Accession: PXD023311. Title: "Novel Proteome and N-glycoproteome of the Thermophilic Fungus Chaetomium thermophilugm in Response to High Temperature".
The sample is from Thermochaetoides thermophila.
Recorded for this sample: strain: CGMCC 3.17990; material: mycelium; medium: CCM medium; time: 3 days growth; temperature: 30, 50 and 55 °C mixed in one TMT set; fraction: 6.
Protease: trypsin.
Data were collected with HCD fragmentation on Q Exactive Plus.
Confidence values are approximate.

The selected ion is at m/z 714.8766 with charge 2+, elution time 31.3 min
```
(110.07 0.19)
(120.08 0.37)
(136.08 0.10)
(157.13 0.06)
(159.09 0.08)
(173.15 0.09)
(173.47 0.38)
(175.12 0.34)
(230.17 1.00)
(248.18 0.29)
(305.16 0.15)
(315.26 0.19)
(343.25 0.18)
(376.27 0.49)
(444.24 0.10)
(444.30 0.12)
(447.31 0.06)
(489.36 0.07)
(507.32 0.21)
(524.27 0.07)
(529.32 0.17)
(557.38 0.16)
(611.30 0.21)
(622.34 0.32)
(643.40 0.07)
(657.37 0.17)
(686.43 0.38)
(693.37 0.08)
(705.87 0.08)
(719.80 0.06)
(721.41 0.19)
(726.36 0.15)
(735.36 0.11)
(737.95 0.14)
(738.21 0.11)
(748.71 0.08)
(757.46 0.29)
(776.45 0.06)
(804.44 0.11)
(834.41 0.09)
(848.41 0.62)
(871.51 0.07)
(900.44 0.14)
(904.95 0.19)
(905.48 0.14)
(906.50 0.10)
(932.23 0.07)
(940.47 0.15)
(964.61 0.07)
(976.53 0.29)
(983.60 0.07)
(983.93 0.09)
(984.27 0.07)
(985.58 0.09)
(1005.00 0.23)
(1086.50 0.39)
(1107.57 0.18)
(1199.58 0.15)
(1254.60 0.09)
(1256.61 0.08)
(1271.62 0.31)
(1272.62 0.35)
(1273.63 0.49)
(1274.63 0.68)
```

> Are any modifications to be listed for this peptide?
Yes, it carries a TMT 6/10/11-plex tag on the N-terminus.

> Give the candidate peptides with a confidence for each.
[+229.1629]-IGEQFTAMFR
Estimated probability: 99%

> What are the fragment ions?
* 120.08 = F immonium
* 175.12 = y1+
* 230.17 = tag ion
* 305.16 = y2-NH3+
* 315.26 = a1+
* 343.25 = b1+
* 524.27 = y4+
* 529.32 = b3+
* 657.37 = b4+
* 705.87 = precursor-H2O++
* 776.45 = a5+
* 804.44 = b5+
* 900.44 = y7+
* 976.53 = b7+
* 1086.50 = y9+
* 1107.57 = b8+

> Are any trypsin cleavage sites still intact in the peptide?
Missed sites: 0.

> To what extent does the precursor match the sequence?
Error -3.3 ppm vs. calculated m/z 714.8790.

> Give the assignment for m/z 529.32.
m/z 529.32 is labelled b3+, which refers to the first 3 residues (IGE), charge 1+.

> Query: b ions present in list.
b1, b3, b4, b5, b7 and b8.